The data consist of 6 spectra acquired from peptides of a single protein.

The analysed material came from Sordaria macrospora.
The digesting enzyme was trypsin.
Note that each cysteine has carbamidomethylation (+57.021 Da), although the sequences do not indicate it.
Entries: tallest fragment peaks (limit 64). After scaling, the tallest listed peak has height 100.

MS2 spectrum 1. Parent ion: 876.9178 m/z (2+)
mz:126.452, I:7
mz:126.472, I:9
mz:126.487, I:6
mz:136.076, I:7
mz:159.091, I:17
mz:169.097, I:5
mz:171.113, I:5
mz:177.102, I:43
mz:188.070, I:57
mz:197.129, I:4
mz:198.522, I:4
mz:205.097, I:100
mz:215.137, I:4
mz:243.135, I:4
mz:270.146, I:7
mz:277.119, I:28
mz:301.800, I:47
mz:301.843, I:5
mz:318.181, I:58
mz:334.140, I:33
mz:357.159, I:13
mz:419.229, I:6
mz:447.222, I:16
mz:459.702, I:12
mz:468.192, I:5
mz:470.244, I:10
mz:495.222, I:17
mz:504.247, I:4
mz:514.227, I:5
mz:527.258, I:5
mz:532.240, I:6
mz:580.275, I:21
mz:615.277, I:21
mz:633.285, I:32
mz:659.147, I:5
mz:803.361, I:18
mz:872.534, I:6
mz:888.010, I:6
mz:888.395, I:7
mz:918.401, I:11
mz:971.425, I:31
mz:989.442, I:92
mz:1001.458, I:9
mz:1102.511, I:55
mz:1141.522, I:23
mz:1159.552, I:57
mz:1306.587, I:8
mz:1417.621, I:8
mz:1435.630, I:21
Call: TPASFEPMGAIGFEIW
Conf.: high
Runners-up: none close
Fragment ions:
y1	205.097
b10	989.442
y2	318.181
b12	1159.552
b11	1102.511
int(GFE)	334.140
b6	633.285
b10-18	971.425
int(FE)	277.119
b12-18	1141.522
b14	1435.630
b6-18	615.277
immonium W	159.091
y3	447.222
int(PMGA)	357.159
b9	918.401
int(PMGAI)	470.244
b14-18	1417.621
b3	270.146
int(PASFE)	532.240
int(PA)	169.097
a2	171.113
b5	504.247
int(EI-28)	215.137
int(EI)	243.135

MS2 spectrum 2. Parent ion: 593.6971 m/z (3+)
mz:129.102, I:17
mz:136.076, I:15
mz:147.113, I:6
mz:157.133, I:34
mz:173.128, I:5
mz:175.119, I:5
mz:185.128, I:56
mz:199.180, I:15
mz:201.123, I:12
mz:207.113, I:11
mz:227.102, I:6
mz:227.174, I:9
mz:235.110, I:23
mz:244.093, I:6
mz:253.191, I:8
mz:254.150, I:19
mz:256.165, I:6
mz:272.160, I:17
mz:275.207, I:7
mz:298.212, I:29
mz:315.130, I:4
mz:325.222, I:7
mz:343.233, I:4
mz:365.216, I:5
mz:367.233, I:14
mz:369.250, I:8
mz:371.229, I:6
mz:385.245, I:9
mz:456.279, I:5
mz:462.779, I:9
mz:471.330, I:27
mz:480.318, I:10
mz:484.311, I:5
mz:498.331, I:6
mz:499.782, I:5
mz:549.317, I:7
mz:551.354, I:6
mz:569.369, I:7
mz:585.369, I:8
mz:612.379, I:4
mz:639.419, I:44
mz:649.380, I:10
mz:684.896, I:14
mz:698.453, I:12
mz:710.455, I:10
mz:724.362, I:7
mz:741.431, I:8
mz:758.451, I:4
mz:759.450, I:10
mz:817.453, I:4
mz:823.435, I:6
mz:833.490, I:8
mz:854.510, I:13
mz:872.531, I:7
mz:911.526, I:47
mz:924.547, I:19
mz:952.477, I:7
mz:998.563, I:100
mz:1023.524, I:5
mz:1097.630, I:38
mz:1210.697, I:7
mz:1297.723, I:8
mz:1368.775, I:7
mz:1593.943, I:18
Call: IAILASLVSGGSAPAPVKK
Conf.: high
Runners-up: none close
Fragment ions:
y11	998.563
b2	185.128
y10	911.526
y6	639.419
y12	1097.630
a2	157.133
b3	298.212
y4	471.330
int(LAS-18)	254.150
int(LAS)	272.160
y1-18	129.102
int(IL-28)	199.180
y15^2	684.896
y9	854.510
int(SL)	201.123
y7	710.455
y14^2	649.380
int(IL)	227.174
int(ILAS)	385.245
y14	1297.723
y16^2	741.431
y18^2	833.490
int(AILA)	369.250
y2	275.207
int(PVK)	325.222
y12^2	549.317
y15	1368.775
b6	569.369
y13	1210.697
b6-18	551.354
int(ASLV)	371.229
y1	147.113
int(SL-28)	173.128
y11^2	499.782
int(PAPV)	365.216

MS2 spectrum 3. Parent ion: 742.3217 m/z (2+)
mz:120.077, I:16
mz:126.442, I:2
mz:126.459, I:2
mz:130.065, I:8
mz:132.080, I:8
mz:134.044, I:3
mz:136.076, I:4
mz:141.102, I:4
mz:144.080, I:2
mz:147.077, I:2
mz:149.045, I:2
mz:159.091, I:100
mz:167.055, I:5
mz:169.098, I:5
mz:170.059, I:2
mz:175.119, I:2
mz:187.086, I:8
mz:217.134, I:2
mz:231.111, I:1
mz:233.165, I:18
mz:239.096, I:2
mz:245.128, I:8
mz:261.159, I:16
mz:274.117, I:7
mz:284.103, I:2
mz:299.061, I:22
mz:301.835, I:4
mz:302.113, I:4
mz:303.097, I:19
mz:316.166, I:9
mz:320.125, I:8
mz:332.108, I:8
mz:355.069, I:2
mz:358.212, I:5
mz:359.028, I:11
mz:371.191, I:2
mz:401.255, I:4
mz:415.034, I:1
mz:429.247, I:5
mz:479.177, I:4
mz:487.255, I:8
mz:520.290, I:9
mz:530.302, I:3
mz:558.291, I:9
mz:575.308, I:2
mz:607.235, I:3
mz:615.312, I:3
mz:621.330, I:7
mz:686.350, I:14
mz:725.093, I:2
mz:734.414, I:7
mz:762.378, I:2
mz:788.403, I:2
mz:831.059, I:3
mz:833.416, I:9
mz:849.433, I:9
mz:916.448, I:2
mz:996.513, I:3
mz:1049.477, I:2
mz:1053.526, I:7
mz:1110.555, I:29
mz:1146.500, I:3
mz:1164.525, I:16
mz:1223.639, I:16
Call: APFLEQFTDDWD
Conf.: high
Runners-up: none close
Fragment ions:
immonium W	159.091
b10	1164.525
b6	686.350
b7	833.416
b3	316.166
b5	558.291
y2	320.125
int(PFLE)	487.255
int(TDD)	332.108
b2	169.098
int(PFL)	358.212
b4	429.247
a4	401.255
y2-18	302.113
int(FTDD)	479.177
a2	141.102
y1	134.044
b10-18	1146.500
int(PFLEQ)	615.312
b8-18	916.448
b9	1049.477
int(LEQ)	371.191
int(PFLEQF)	762.378

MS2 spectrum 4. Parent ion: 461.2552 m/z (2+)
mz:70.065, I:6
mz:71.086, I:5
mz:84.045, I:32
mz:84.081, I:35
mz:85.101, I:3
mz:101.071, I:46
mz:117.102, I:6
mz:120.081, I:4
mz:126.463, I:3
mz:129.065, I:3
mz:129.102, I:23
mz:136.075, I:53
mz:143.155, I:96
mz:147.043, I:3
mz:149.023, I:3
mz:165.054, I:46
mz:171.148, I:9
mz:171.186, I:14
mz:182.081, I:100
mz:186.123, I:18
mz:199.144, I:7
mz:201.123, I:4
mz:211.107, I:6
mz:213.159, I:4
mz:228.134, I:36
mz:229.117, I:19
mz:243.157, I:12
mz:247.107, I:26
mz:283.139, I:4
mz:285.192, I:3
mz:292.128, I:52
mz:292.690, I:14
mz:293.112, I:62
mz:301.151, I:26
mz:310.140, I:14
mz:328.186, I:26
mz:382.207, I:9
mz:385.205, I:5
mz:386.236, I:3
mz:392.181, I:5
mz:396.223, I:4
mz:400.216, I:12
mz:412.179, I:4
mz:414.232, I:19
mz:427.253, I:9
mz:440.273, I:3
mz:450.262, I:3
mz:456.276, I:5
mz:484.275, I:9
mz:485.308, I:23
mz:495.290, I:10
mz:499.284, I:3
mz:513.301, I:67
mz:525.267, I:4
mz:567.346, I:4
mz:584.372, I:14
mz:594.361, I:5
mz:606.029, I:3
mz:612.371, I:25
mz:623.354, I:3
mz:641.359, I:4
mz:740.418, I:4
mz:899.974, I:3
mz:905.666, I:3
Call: GKDLVVQY
Conf.: high
Runners-up: none close
Fragment ions:
y1	182.081
b5	513.301
y2-17	293.112
immonium Y	136.075
y2-18	292.128
immonium Q	101.071
immonium K-17	84.081
immonium Q-17	84.045
int(DLV)	328.186
b3	301.151
b6	612.371
a5	485.308
b4	414.232
b2	186.123
a6	584.372
y2	310.140
b5-18	495.290
int(DLVV)	427.253
y3-17	392.181
b6-18	594.361
b4-18	396.223
b3-18	283.139
a4	386.236

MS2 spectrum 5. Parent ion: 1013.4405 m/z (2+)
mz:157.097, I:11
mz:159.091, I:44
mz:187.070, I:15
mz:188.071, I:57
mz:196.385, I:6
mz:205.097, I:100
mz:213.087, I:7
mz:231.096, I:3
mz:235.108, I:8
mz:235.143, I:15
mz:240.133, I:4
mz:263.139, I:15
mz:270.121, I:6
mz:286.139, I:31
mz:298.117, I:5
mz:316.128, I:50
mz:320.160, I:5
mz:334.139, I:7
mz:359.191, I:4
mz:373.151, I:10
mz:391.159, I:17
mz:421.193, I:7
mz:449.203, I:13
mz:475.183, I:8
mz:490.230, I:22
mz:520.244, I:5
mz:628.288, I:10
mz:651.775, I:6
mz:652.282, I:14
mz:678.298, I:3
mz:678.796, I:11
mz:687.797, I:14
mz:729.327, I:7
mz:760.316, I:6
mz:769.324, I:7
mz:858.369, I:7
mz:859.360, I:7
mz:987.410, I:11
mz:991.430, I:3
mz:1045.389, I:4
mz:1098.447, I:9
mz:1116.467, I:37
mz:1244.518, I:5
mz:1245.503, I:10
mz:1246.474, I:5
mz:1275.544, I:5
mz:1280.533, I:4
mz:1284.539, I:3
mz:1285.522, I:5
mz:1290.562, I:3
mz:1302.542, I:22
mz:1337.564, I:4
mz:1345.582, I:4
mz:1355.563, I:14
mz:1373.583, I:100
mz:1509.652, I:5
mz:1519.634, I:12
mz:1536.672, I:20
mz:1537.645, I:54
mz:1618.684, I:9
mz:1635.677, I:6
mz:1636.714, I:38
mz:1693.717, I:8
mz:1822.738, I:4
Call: KETGPDTEEEWAYVGEW
Conf.: high
Runners-up: none close
Fragment ions:
b12	1373.583
y1	205.097
y2-18	316.128
immonium W	159.091
b10	1116.467
int(VGE)	286.139
y4	490.230
b11	1302.542
y3	391.159
int(YV)	263.139
int(GE)	187.070
int(YV-28)	235.143
b12-18	1355.563
int(YVGE)	449.203
b13-17	1519.634
int(VG)	157.097
b9	987.410
b6	628.288
y3-18	373.151
b10-18	1098.447
b14-17	1618.684
int(AY)	235.108
y2	334.139
int(PD)	213.087
b8	858.369
b7	729.327
b13-17^2	760.316
b11^2	651.775
b11-17	1285.522
int(YVG)	320.160
b2-18	240.133
a12	1345.582
b3	359.191
b12-18^2	678.298
int(ET)	231.096
b11-18	1284.539

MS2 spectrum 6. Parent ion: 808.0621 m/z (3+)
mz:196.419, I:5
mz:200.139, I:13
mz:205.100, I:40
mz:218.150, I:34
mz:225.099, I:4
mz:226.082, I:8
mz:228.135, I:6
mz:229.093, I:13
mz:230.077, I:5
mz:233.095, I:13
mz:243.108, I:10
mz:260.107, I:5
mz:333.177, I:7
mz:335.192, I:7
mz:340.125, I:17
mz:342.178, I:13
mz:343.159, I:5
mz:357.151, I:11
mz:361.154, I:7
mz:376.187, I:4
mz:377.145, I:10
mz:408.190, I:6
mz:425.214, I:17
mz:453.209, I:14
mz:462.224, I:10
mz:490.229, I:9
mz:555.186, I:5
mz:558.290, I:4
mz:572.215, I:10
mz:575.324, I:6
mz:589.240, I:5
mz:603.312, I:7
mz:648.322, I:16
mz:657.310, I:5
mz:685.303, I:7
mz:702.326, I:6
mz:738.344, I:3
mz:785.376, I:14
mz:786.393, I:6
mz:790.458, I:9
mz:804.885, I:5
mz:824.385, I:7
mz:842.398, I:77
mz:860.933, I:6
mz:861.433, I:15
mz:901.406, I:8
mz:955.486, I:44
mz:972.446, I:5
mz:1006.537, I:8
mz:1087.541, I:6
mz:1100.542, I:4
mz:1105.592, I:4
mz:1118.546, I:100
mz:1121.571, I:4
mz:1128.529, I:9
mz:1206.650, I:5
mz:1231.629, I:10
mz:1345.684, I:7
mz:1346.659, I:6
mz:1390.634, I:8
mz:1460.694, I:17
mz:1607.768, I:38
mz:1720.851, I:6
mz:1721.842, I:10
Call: TMQNNILFDNIYIGHSVEDAK
Conf.: high
Runners-up: none close
Fragment ions:
y10	1118.546
y8	842.398
y9	955.486
a2	205.100
y14	1607.768
y2	218.150
y13	1460.694
y6	648.322
y7	785.376
int(HSVE)	453.209
int(NN)	229.093
y2-18	200.139
b2	233.095
int(NNI)	342.178
int(QNN)	357.151
b5-17	572.215
y4	462.224
int(QN)	243.108
y11	1231.629
int(FDN)	377.145
y15 M+1	1721.842
int(LFDN)	490.229
y3	333.177
b3	361.154
b6-17	685.303
y8-18	824.385
y12	1345.684
b6	702.326
y15	1720.851
y15^2	860.933
int(NI)	228.135
int(MQ)	260.107
int(DN)	230.077
int(DNI)	343.159
b5	589.240
y10-18	1100.542
int(HS)	225.099
int(LFD)	376.187

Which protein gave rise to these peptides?
Calcium-binding protein cnx1 (SMACR_04852, A0A8S8ZU24).

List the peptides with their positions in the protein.
APFLEQFTDDWD (58-69), KETGPDTEEEWAYVGEW (79-95), GKDLVVQY (135-142), TPASFEPMGAIGFEIW (400-415), TMQNNILFDNIYIGHSVEDAK (416-436), IAILASLVSGGSAPAPVKK (519-537).

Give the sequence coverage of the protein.
16% coverage, from 93 of 576 residues.